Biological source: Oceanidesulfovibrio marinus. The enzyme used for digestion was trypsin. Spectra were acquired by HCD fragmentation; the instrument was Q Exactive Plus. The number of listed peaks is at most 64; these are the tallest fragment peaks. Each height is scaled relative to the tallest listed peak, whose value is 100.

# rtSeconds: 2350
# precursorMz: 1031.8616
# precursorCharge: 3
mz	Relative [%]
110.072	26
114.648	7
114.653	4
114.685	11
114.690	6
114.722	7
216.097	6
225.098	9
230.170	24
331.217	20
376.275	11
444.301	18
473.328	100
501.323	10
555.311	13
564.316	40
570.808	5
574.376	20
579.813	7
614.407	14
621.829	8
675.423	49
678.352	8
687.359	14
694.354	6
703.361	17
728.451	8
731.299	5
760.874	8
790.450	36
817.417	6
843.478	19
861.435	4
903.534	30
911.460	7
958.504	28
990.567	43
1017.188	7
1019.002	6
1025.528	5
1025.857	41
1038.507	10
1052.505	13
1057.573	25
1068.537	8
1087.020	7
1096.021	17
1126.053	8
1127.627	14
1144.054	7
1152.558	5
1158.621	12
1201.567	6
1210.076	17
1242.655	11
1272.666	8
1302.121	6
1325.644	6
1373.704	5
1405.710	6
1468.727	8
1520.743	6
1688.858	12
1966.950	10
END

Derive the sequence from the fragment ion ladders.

With a charge of 3+, the precursor at m/z 1031.8616 amounts to 3092.563 Da as a neutral molecule.

y fragments, read from the C-terminus, starting with one water and one proton (19.018):
y1 376.275: +357.257 = K(+229.16)
y2 473.328: +97.053 = P
y3 574.376: +101.048 = T
y4 675.423: +101.047 = T
y5 790.450: +115.027 = D
y6 903.534: +113.084 = L/I
y7 990.567: +87.033 = S
y8 1127.627: +137.060 = H
y9 1242.655: +115.028 = D
y10 1405.710: +163.055 = Y
y11 1520.743: +115.033 = D
From the last y ion up to MH+: 1572.83 = a gap that this step does not resolve

b ladder as read from the N-terminus, with a proton (1.007) as the base:
b1 331.217: +330.210 = T with the terminal +229.16
b2 444.301: +113.084 = L/I
b3 501.323: +57.022 = G
b4 614.407: +113.084 = L/I
b5 728.451: +114.044 = N
b6 843.478: +115.027 = D
b7 958.504: +115.026 = D
b8 1057.573: +99.069 = V
b9 1158.621: +101.048 = T
b10 1272.666: +114.045 = N
b11 1373.704: +101.038 = T
b 1688.858: +315.154 = a gap that this step does not resolve
b 1966.950: +278.092 = a gap that fits D + Y, or F + M, or M + M(+15.99) (order open)

b 1373.704 plus y 1520.743 differs from the neutral mass plus two protons by 200.13 = a gap that fits L/I + S, or T + V (order open)

These singly charged ions give only part of the sequence: [TMT6plex]-TLGLNDDVTNT<200.13>DYDHSLDTTPK[TMT6plex]. Read L as L or I.

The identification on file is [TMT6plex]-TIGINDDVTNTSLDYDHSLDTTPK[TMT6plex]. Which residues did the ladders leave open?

SL weighs 200.116, for the gap of 200.13.
Calculated mass 3092.556 Da; observed 3092.563 Da.

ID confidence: confident
Fragment ions:
* 376.275 = y1
* 473.328 = y2
* 574.376 = y3
* 675.423 = y4
* 790.450 = y5
* 903.534 = y6
* 990.567 = y7
* 1127.627 = y8
* 564.316 = y8++
* 1242.655 = y9
* 621.829 = y9++
* 1405.710 = y10
* 703.361 = y10++
* 1520.743 = y11
* 760.874 = y11++
* 817.417 = y12++
* 911.460 = y14++
* 1019.002 = y16++
* 1068.537 = y17++
* 1126.053 = y18++
* 1325.644 = y22++
* 331.217 = b1
* 444.301 = b2
* 501.323 = b3
* 614.407 = b4
* 728.451 = b5
* 843.478 = b6
* 958.504 = b7
* 1057.573 = b8
* 1158.621 = b9
* 1272.666 = b10
* 1373.704 = b11
* 1688.858 = b14
* 1966.950 = b16
* 1052.505 = b17++
* 1096.021 = b18++
* 1152.558 = b19++
* 1210.076 = b20++
* 555.311 = y8-H2O++
* 694.354 = y10-H2O++
* 1087.020 = b18-H2O++
* 1144.054 = b19-NH3++
* 1201.567 = b20-NH3++
* 1302.121 = b22-H2O++
* 1025.857 = parent-H2O+++
* 216.097 = int TN
* 225.098 = int HS
* 110.072 = immonium H
* 230.170 = tag ion